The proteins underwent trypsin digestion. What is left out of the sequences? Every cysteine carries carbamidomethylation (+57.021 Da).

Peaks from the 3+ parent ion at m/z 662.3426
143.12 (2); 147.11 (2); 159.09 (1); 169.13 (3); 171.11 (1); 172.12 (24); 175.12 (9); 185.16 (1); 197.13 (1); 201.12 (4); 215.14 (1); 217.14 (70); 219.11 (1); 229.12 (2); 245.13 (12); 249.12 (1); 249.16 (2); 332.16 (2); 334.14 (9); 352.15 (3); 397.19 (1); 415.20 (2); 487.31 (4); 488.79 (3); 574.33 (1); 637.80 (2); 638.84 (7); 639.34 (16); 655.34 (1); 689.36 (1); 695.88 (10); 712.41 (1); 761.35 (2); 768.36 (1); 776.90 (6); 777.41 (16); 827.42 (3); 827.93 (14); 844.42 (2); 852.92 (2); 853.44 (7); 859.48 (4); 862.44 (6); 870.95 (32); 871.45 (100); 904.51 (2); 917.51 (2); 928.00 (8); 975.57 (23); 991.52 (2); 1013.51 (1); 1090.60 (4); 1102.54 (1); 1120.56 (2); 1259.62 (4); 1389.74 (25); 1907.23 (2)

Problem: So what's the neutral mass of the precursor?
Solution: The calculation (m/z − 1.00728) × 3 returns 1984.006 Da.

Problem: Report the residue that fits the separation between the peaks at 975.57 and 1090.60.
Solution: Spacing 115.03 -> aspartate (D), residue mass 115.03.

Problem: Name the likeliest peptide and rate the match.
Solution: MISTYLGEDVFLEGVRR [near certain, 99%]

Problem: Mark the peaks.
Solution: 143.12 -> internal LG-CO; 171.11 -> internal LG; 175.12 -> y(1); 201.12 -> internal IS; 217.14 -> a(2); 245.13 -> b(2); 332.16 -> b(3); 334.14 -> internal STY-H2O; 352.15 -> internal STY; 415.20 -> b(4)-H2O; 487.31 -> y(4); 638.84 -> y(11)²⁺; 712.41 -> y(6)-NH3; 776.90 -> y(13)²⁺; 827.42 -> y(14)²⁺; 859.48 -> y(7)-NH3; 862.44 -> y(15)-NH3²⁺; 870.95 -> y(15)²⁺; 975.57 -> y(8); 1090.60 -> y(9); 1259.62 -> y(11)-NH3; 1389.74 -> y(12)

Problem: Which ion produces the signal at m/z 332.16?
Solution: m/z 332.16 is assigned as b(3), that is, the first 3 residues (MIS), charge 1+.

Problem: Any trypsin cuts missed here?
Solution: Uncut after R16; total 1.

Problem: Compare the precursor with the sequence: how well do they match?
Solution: theoretical_mz=662.3435; error=-1.4 ppm.